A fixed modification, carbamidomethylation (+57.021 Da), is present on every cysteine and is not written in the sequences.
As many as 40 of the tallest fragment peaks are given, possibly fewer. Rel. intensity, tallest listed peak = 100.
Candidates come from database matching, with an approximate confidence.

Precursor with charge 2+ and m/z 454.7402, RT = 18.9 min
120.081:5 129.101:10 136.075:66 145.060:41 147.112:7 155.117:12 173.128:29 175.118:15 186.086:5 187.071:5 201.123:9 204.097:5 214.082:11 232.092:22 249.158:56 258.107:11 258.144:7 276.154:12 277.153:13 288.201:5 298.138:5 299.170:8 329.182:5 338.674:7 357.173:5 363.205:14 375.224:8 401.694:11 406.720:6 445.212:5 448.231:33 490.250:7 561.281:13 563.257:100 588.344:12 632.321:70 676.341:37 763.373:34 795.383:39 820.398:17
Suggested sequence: LYAADVEK [0.99]
Molecular formula: C41H65N9O14
Mass error: +0.8 ppm
Matched intensity: 41%
Bond coverage: 7 of 7
Observed mass: 907.466 Da
Order not fixed by the main ion series: none
Ions assigned:
y1+: 147.112
y2+: 276.154
y3+: 375.224
y4+: 490.250
y5+: 561.281
y6+: 632.321
y7+: 795.383
b2+: 277.153
y1-H2O+: 129.101
y2-H2O+: 258.144
a2+: 249.158
int AAD: 258.107
int AADV: 357.173
Imm-Y: 136.075

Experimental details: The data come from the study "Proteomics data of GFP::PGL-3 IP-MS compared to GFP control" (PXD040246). Sample: Caenorhabditis elegans. Recorded for this sample: material: embryos; treatment: heat stress (26 °C); extract: GFP-Trap immunoprecipitation. Proteolytic enzyme: trypsin. Recorded with HCD fragmentation (instrument: Orbitrap Exploris 480).